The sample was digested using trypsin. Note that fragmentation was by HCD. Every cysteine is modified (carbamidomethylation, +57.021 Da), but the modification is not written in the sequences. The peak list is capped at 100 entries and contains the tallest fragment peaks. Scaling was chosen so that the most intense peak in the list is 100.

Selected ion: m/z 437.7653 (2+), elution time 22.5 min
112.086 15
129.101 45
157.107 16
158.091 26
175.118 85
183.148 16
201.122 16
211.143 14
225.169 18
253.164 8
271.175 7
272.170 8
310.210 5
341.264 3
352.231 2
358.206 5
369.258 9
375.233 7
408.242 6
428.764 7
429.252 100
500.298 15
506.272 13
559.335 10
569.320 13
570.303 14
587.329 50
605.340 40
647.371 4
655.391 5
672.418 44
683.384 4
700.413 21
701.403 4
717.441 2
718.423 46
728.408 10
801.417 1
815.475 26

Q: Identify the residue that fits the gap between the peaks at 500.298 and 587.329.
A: Gap: 87.031 | Match: serine (S) | Residue mass: 87.032

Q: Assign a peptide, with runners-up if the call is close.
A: {"RLVMSIR": "99%"}

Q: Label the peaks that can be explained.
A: parent-17(2+) 429.252 | y1 175.118 | b5 587.329 | y6 718.423 | a6 672.418 | y5 605.340 | y1-17 158.091 | b6 700.413 | y1-18 157.107 | int(SI) 201.122 | b4 500.298 | R-17 immonium 112.086 | b5-17 570.303 | b5-18 569.320 | y4 506.272 | a5 559.335 | b3 369.258 | b2-17 253.164 | parent-18(2+) 428.764 | y2-17 271.175 | y3 375.233 | y3-17 358.206 | b6-17 683.384 | y6-17 701.403 | a3 341.264 | b3-17 352.231

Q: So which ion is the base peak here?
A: The peak at m/z 429.252 is parent-17(2+): the whole peptide after loss of ammonia.

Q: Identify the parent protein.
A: Replication protein A 70 kDa DNA-binding subunit (RPA1, P27694), residues 605 to 611; the same sequence is also encoded elsewhere (other genes: 1).

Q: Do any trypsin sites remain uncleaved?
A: Number missed: 1, directly after R1.

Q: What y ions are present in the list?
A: y1, y3, y4, y5 and y6.